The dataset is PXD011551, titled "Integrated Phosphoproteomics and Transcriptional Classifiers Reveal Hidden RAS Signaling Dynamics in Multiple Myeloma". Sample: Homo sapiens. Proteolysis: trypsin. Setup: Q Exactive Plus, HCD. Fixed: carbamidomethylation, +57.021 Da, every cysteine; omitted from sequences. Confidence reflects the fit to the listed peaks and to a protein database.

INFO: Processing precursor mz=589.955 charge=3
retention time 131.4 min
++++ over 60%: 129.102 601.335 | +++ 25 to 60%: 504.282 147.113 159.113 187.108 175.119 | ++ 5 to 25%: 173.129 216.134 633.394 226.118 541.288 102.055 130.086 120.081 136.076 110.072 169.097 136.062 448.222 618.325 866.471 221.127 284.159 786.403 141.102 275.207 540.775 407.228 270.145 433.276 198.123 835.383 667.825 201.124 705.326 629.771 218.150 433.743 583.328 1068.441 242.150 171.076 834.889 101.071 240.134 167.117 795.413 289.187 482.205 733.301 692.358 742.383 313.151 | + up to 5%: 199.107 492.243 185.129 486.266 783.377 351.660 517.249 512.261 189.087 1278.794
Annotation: {"y1": 147.113, "y3": 407.228, "y4": 504.282, "y5": 601.335, "y8": 866.471, "y8(2+)": 433.743, "y9(2+)": 517.249, "y15(2+)": 834.889, "b2": 187.108, "y1-H2O": 129.102, "y1-NH3": 130.086, "y12-H3PO4(2+)": 618.325, "y14-H3PO4(2+)": 742.383, "b2-H2O": 169.097, "b3-H2O": 270.145, "a2": 159.113, "F immonium": 120.081, "Y immonium": 136.076, "y15(2+) 13C": 835.383}
Sequence: VSTFSGRS(+79.97)PPAPPPYK
Confidence: likely
Other candidates: VSTFS(+79.97)GRSPPAPPPYK [unlikely]